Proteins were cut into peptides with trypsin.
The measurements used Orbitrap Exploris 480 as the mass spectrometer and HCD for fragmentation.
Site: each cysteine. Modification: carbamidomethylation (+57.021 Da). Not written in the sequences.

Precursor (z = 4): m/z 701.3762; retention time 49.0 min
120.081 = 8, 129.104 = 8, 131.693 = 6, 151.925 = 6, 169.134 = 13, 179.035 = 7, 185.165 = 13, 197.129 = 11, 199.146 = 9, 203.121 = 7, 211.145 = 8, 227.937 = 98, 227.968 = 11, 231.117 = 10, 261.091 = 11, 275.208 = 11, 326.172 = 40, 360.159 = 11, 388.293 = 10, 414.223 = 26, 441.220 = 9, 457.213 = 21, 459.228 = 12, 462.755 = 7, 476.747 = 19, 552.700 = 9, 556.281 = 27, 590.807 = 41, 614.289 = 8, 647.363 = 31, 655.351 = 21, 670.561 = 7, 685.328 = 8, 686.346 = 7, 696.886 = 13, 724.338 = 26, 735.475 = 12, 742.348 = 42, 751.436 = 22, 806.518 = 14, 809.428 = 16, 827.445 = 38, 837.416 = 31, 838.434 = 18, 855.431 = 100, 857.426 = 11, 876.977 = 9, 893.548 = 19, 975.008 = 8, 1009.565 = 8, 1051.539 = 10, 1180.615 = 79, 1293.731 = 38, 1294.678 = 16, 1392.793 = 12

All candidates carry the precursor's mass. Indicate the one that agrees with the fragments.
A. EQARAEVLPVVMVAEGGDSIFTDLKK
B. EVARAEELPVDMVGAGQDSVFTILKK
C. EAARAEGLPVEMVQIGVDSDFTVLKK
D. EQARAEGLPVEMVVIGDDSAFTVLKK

D
Matched b and y ions by option: 8 for A, 3 for B, 4 for C and 16 for D.

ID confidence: high
Matched peaks:
- b8, 855.431
- b11, 1180.615
- b7, 742.348
- b11^2+, 590.807
- int(PVE), 326.172
- a8, 827.445
- y12^2+, 647.363
- b8-H2O, 837.416
- b5, 556.281
- b7-H2O, 724.338
- int(PVEMVV), 655.351
- int(PVEM), 457.213
- b9^2+, 476.747
- y8, 893.548
- y7, 806.518
- y13^2+, 696.886
- int(PV-CO), 169.134
- y13, 1392.793
- y6, 735.475
- int(VEMV), 459.228
- int(VEM), 360.159
- y2, 275.208
- int(PV), 197.129
- int(EM), 261.091
- int(MV), 231.117
- b10, 1051.539
- y3, 388.293
- int(VV), 199.146
- int(LP), 211.145
- y1-H2O, 129.104
- imm. F, 120.081
- b6, 685.328
- int(MV-CO), 203.121